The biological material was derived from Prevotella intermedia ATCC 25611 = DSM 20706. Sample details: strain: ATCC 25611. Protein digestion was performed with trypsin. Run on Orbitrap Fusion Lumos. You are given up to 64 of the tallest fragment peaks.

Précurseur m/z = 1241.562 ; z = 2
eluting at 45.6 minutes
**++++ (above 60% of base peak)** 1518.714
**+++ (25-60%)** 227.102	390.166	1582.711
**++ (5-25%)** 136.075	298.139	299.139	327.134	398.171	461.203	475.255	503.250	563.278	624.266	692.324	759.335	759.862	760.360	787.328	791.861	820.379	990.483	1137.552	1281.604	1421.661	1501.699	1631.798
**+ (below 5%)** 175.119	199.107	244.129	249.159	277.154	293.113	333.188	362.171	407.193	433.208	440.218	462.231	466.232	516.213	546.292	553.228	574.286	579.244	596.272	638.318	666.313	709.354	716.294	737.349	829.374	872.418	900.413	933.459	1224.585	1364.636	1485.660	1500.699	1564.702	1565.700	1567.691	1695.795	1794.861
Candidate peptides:
- YYAPEYIPGM(ox)GSFGIQETEASR: 99%
Modifications: oxidation on M10
Backbone bonds with an ion: 17 of 21
Measured neutral mass: 2481.109 Da
Stretches of unproven order: P4-E5, G9-M10, A20-S21
Peak assignments:
- 175.12: y1
- 333.19: y3
- 462.23: y4
- 563.28: y5
- 692.32: y6
- 820.38: y7
- 933.46: y8
- 990.48: y9
- 1137.55: y10
- 1224.59: y11
- 1281.60: y12
- 1485.66: y14
- 1582.71: y15
- 791.86: y15(2+)
- 1695.80: y16
- 327.13: b2
- 398.17: b3
- 624.27: b5
- 787.33: b6
- 900.41: b7
- 1364.64: y13-64
- 1421.66: y14-64
- 1518.71: y15-64
- 1564.70: y15-18
- 1565.70: y15-17
- 759.86: y15-64(2+)
- 1631.80: y16-64
- 1794.86: y17-64
- 299.14: a2
- 596.27: a5
- 759.34: a6
- 872.42: a7
- 298.14: APE internal
- 390.17: PEY internal
- 461.20: YAPE internal
- 503.25: PEYI internal
- 136.08: immonium Y
- 760.36: y15-64(2+) iso1